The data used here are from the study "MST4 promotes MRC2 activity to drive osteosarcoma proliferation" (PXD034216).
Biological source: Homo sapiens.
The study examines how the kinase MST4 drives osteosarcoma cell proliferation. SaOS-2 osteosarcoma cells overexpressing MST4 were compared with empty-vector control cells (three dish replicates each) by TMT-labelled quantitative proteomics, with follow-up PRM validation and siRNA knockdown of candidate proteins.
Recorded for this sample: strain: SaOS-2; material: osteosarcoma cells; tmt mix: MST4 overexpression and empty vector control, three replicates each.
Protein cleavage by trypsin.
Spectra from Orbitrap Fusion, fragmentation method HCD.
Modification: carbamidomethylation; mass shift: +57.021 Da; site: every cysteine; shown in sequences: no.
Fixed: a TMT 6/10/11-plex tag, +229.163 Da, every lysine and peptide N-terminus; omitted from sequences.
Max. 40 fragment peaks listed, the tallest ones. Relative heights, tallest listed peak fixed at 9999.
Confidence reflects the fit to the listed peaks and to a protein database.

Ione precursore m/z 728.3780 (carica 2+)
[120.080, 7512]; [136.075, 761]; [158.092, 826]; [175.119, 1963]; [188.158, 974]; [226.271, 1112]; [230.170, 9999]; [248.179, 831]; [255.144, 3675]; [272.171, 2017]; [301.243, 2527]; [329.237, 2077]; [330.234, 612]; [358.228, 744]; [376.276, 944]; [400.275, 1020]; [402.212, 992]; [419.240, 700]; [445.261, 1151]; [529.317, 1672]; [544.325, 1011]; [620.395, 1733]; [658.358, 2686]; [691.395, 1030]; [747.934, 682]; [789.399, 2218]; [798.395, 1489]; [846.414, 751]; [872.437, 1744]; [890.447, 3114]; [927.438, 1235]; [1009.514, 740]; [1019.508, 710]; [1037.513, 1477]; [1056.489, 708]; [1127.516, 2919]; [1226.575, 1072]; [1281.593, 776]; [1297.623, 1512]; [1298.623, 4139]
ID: VAEEMTFFPR
Est. probability: 0.99
PTMs: only the fixed ones
Theoretical neutral mass: 1454.7431 Da
Intensity explained: 73%
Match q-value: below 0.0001
Protein match: Torsin-1B (TOR1B, O14657)
Neutral mass: 1454.741 Da
Order not fixed by the main ion series: none
Peaks accounted for:
[120.080, 7512] <imm(F)>; [136.075, 761] <?>; [158.092, 826] <y1-17>; [175.119, 1963] <y1>; [188.158, 974] <?>; [226.271, 1112] <?>; [230.170, 9999] <intact tag>; [248.179, 831] <?>; [255.144, 3675] <y2-17>; [272.171, 2017] <y2>; [301.243, 2527] <a1>; [329.237, 2077] <b1>; [330.234, 612] <?>; [358.228, 744] <?>; [376.276, 944] <?>; [400.275, 1020] <b2>; [402.212, 992] <y3-17>; [419.240, 700] <y3>; [445.261, 1151] <?>; [529.317, 1672] <b3>; [544.325, 1011] <?>; [620.395, 1733] <?>; [658.358, 2686] <b4>; [691.395, 1030] <?>; [747.934, 682] <?>; [789.399, 2218] <b5>; [798.395, 1489] <y6>; [846.414, 751] <?>; [872.437, 1744] <b6-18>; [890.447, 3114] <b6>; [927.438, 1235] <y7>; [1009.514, 740] <a7>; [1019.508, 710] <b7-18>; [1037.513, 1477] <b7>; [1056.489, 708] <y8>; [1127.516, 2919] <y9>; [1226.575, 1072] <?>; [1281.593, 776] <?>; [1297.623, 1512] <?>; [1298.623, 4139] <?>